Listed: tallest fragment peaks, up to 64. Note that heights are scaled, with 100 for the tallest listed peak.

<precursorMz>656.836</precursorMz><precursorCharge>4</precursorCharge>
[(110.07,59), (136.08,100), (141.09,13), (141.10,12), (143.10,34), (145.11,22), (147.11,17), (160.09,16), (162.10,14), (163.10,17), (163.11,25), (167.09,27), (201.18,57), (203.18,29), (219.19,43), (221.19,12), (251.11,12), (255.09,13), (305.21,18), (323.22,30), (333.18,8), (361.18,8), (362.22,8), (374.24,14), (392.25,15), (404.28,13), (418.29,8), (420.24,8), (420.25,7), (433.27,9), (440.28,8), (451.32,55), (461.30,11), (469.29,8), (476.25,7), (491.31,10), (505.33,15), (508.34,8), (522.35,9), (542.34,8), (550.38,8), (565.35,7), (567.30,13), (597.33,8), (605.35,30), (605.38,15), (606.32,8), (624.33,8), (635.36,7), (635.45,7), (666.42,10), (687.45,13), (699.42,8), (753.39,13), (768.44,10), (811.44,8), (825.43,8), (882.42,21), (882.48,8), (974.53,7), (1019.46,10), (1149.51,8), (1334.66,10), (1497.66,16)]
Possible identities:
1) (itraq8)-DFGEEHEAYN(deam)VVLQHVK(itraq8) picked at isotope +1 (0.55)
2) (itraq8)-DFGEEHEAYN(deam)VVLQ(deam)HVK(itraq8) (0.25)
3) something else (0.20)
Precursor neutral mass: 2623.315 Da (M+1 peak)
Interpreted peaks (first sequence): 110.07 is imm. H, 136.08 is imm. Y, 305.21 is intact tag, 392.25 is a1, 420.24 is b1, 451.32 is y1, 550.38 is y2, 567.30 is b2, 606.32 is b3-H2O, 624.33 is b3, 687.45 is y3, 753.39 is b4, 882.42 is b5, 1019.46 is b6, 1497.66 is b10

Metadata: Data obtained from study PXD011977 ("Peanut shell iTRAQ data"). The specimen is from Arachis hypogaea. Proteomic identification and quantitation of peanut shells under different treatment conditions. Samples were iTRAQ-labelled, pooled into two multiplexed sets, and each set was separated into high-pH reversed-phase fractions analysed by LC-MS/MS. Sample details: run type: fraction series; material: shell; extract: high-pH reversed-phase peptide fraction; itraq channels: mixed treatment conditions. Digested with trypsin. Acquisition instrument: TripleTOF 5600.